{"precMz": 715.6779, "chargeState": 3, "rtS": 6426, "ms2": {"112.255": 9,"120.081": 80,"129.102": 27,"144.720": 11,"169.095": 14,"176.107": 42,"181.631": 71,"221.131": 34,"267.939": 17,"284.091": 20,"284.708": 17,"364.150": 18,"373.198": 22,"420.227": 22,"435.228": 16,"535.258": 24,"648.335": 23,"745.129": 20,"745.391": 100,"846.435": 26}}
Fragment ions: 120.08: imm(F); 129.10: y1-H2O; 221.13: a2; 364.15: b3; 373.20: y6^2+; 420.23: y3; 535.26: y4; 648.34: y5; 745.39: y6; 846.44: y7
Sequence: FTDVVKEFDSMTPLDSWK - probable, 90%
Formula: C98H145N21O31S | Precursor mass error: -0.8 ppm | Precursor neutral mass: 2144.012 Da | Order taken from the database: F1-D3, V4-M11, S16-K18

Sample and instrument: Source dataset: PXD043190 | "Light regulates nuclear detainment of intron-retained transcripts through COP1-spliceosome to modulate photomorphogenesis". Species: Arabidopsis thaliana. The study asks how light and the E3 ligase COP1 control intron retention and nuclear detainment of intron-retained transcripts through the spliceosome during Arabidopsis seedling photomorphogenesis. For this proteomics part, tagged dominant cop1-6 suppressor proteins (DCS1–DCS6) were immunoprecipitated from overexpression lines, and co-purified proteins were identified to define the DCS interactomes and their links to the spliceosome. The sample: genotype: DCS3 overexpression (HA tag); treatment: immunoprecipitation bait DCS3 (HA tag). The proteins had been digested by trypsin. Fragmentation was carried out by HCD, with Orbitrap Fusion as the instrument.